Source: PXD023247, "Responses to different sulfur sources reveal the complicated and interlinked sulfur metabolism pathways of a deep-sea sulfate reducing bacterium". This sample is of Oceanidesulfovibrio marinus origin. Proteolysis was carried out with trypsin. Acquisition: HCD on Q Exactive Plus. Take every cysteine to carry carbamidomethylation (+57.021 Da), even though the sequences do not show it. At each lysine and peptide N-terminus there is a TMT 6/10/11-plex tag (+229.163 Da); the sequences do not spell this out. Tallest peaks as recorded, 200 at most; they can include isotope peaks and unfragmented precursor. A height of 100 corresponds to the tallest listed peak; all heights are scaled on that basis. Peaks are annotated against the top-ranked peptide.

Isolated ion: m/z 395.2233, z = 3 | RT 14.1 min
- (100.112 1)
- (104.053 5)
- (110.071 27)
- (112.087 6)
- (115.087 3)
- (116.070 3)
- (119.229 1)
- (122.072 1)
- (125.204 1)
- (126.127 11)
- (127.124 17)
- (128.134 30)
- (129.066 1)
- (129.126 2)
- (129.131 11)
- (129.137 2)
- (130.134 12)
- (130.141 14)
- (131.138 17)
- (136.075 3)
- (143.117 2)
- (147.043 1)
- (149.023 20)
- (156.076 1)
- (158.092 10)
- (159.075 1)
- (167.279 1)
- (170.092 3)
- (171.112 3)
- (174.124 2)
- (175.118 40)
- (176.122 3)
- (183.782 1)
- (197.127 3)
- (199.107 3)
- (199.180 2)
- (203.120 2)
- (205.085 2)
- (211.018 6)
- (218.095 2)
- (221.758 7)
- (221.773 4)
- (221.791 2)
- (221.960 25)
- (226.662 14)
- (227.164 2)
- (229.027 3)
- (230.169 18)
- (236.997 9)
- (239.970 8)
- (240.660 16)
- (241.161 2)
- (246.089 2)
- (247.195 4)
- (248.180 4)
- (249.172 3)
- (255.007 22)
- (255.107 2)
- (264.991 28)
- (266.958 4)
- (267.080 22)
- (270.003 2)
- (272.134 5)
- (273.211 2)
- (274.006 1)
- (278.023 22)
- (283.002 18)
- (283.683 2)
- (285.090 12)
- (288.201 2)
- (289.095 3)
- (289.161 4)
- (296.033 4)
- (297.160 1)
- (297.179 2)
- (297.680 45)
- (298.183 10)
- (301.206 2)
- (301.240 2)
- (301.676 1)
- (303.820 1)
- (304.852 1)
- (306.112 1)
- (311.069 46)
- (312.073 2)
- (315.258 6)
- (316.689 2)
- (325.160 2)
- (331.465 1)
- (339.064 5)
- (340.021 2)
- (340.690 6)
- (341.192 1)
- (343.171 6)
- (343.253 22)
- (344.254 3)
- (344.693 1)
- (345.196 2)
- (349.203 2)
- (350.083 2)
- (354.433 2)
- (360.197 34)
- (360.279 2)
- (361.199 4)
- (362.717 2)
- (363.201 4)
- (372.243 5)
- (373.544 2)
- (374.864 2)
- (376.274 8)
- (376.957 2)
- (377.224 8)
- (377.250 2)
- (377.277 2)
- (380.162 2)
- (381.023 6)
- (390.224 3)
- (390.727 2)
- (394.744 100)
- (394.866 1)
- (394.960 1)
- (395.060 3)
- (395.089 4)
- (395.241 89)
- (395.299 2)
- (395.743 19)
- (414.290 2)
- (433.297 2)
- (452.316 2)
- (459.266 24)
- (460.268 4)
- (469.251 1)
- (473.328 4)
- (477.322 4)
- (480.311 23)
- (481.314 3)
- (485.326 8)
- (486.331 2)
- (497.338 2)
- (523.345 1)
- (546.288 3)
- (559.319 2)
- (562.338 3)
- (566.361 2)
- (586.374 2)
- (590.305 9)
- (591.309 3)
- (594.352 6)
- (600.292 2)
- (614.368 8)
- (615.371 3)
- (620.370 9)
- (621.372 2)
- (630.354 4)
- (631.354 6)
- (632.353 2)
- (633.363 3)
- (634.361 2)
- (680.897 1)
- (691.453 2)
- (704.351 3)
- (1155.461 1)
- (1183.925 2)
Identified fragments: 104.05: Imm-M; 110.07: Imm-H; 112.09: Imm-R-NH3; 126.13: reporter; 127.12: reporter; 128.13: reporter; 129.13: reporter; 129.13: reporter; 129.14: reporter; 130.13: reporter; 130.14: reporter; 131.14: reporter; 158.09: y1-NH3; 175.12: y1; 176.12: y1 iso1; 230.17: tag ion; 240.66: b2²⁺; 241.16: b2²⁺ iso1; 272.13: y2-NH3; 289.16: y2; 297.68: b3²⁺; 298.18: b3²⁺ iso1; 315.26: a1; 343.17: y3-NH3; 343.25: b1; 344.25: b1 iso1; 360.20: y3; 361.20: y3 iso1; 363.20: b4²⁺; 452.32: a2; 459.27: y4; 460.27: y4 iso1; 480.31: b2; 481.31: b2 iso1; 566.36: a3; 590.31: y5; 591.31: y5 iso1; 594.35: b3; 704.35: y6
Putative IDs:
1. IHNMVANR (90%)
2. QHVMNGLR (5%)
The fragments do not clearly separate these candidates.
Modified residues: only the fixed ones; Chemical formula: C47[13C]4H87N16[15N]O13S; Error: -1.2 ppm; Explained intensity: 39%; Backbone bonds with an ion: 7 of 7; Observed mass: 1182.648 Da; Order not fixed by the main ion series: none